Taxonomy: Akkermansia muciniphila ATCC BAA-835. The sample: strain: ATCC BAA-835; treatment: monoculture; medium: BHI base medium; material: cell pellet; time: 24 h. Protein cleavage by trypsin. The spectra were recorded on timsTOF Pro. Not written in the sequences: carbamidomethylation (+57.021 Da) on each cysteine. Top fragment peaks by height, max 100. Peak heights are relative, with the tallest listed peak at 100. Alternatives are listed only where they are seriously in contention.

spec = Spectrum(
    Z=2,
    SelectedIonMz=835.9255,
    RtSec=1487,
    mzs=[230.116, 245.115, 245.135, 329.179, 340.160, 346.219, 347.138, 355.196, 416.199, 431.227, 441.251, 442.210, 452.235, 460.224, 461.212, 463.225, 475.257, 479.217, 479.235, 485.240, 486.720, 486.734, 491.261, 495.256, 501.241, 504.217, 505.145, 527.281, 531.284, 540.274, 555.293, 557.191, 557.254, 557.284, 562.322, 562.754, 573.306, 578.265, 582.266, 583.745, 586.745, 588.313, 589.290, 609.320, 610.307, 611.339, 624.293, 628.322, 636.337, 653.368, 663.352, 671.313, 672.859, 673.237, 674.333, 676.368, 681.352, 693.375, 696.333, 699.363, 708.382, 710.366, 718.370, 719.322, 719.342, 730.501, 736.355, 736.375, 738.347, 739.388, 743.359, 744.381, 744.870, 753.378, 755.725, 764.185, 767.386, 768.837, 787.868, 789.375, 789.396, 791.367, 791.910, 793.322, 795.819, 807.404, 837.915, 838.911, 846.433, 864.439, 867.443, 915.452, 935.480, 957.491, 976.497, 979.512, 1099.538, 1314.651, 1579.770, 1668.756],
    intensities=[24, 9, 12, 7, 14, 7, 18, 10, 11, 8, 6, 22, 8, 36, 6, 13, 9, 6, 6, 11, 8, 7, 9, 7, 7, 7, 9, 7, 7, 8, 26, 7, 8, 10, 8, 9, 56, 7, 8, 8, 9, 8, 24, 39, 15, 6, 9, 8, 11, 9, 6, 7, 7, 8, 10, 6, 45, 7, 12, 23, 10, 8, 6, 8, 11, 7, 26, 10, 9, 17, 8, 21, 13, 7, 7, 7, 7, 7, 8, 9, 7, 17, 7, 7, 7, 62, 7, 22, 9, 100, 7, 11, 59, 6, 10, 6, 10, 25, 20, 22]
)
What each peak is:
609.320	y6+
767.386	y8+
864.439	y9+
935.480	y10+
347.138	b3+
460.224	b4+
573.306	b5+
736.375	b6+
807.404	b7+
846.433	y9-H2O+
442.210	b4-H2O+
555.293	b5-H2O+
718.370	b6-H2O+
719.342	b6-NH3+
789.396	b7-H2O+
957.491	b9-H2O+
329.179	internal-NTI
527.281	internal-PASGTL
Best hit: MNTIIYAPASGTLTAF (fairly confident, 90%)
Error: -1.3 ppm
Share of listed intensity explained: 36%
Cleavages seen: 7 of 15
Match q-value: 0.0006
From protein: Biotin/lipoyl attachment domain-containing protein (Amuc_0203, B2UM98)
Neutral mass: 1669.836 Da
Specificity: one end was not made by the enzyme